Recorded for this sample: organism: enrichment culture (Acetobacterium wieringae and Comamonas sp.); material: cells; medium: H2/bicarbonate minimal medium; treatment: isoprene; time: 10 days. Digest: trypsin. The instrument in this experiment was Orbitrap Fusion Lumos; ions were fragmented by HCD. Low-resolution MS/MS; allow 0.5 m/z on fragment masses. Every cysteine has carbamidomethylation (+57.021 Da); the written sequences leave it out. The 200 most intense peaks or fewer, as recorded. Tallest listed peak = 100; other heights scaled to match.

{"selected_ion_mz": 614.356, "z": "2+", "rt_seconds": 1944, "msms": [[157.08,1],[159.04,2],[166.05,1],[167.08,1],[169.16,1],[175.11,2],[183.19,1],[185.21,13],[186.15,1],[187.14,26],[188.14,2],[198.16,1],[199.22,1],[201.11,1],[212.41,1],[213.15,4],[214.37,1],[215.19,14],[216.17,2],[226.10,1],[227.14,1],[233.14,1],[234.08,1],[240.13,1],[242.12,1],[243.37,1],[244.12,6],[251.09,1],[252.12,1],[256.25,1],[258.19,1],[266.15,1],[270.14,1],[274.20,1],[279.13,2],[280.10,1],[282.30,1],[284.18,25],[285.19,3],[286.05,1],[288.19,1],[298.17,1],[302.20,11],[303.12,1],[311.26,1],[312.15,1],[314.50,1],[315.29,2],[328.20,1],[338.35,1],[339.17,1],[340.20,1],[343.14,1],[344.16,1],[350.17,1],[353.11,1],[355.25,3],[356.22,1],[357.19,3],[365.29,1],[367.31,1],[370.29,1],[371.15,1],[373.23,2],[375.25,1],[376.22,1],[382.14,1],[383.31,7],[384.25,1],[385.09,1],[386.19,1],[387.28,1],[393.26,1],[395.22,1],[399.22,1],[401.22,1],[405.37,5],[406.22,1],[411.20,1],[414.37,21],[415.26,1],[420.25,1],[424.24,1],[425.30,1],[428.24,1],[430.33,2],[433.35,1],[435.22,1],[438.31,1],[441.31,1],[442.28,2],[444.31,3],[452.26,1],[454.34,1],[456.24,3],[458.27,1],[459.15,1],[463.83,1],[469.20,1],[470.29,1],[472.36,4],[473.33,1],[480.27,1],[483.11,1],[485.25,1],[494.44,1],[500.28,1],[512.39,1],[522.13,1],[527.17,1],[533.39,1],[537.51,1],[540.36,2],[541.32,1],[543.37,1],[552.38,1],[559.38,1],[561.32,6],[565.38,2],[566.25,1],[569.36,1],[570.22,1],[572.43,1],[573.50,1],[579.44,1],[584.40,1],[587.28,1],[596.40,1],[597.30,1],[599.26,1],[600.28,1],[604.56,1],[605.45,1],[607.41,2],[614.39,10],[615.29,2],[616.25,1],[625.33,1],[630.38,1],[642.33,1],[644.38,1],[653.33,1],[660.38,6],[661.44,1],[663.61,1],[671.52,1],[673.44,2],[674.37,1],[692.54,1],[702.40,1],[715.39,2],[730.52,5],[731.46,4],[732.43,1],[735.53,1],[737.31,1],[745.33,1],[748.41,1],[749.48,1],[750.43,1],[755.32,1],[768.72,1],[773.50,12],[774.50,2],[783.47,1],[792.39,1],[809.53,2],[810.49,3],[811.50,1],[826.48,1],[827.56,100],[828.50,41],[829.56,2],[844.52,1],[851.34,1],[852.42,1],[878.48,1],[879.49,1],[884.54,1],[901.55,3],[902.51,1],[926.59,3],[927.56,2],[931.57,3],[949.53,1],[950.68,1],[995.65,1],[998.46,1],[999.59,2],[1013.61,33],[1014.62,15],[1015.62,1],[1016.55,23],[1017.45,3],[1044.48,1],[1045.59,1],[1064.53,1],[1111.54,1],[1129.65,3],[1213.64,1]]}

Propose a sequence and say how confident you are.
{"TISVPGTNAVIR": 0.99}

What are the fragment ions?
  187.14 a2
  215.19 b2
  284.18 b3-H2O
  302.20 b3
  383.31 b4-H2O
  384.25 b4-H2O isotope
  405.37 y8-H2O^2
  414.37 y8^2
  730.52 y7
  810.49 y8-NH3
  811.50 y8-NH3 isotope
  827.56 y8
  828.50 y8 isotope
  926.59 y9
  927.56 y9 isotope
  1013.61 y10
  1014.62 y10 isotope

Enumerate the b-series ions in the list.
b2 and b3.

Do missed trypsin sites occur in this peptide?
Zero missed sites.

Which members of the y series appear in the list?
y7, y8, y9 and y10.